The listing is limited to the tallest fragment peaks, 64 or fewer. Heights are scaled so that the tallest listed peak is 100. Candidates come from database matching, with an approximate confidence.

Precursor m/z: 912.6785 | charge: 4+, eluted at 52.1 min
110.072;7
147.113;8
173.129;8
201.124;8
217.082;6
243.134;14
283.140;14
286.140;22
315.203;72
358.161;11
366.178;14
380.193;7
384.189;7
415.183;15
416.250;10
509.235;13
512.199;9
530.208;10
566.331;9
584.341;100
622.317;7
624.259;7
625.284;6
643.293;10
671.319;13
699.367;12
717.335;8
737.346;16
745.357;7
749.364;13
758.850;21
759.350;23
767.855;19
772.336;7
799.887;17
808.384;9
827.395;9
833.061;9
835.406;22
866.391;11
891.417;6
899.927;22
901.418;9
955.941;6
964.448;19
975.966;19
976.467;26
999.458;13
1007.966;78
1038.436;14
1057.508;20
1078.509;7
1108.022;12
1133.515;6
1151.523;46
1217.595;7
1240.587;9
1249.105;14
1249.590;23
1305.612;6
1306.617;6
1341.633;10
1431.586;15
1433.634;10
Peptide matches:
  GDLEDLEEHLPGQTVSEEATGVHMM(ox)QVDPATPAK | 65%
  GDLEDLEEHLPGQTVSEEATGVHM(ox)MQVDPATPAK | 35%
The peaks do not settle the modification site.
Observed mass: 3646.685 Da
Fragment matches under the best match: 110.072 imm(H) | 147.113 y1 | 201.124 y2-NH3 | 217.082 int. SE | 243.134 int. LE | 283.140 int. PGQ | 286.140 b3 | 315.203 y3 | 358.161 int. DLE | 380.193 int. EHL | 384.189 int. PGQT | 415.183 b4 | 416.250 y4 | 509.235 int. LEEH | 512.199 b5-H2O | 530.208 b5 | 566.331 y6-H2O | 584.341 y6 | 625.284 b6-H2O | 643.293 b6 | 671.319 y12^2 | 699.367 y7 | 717.335 b13^2 | 749.364 y14^2 | 758.850 b14-H2O^2 | 759.350 b14-H2O^2 isotope | 767.855 b14^2 | 772.336 b7 | 799.887 y15^2 | 808.384 b15-H2O^2 | 833.061 y24^3 | 835.406 y16^2 | 891.417 y17-NH3^2 | 899.927 y17^2 | 955.941 y18-NH3^2 | 964.448 y18^2 | 975.966 y19-CH4SO^2 | 976.467 y19-CH4SO^2 isotope | 999.458 y19-NH3^2 | 1007.966 y19^2 | 1038.436 b9 | 1057.508 y20^2 | 1078.509 y30^3 | 1108.022 y21^2 | 1133.515 b10-H2O | 1151.523 b10 | 1240.587 y24-NH3^2 | 1341.633 y12

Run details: Material from Homo sapiens was analysed. MS2 fragmentation method: HCD.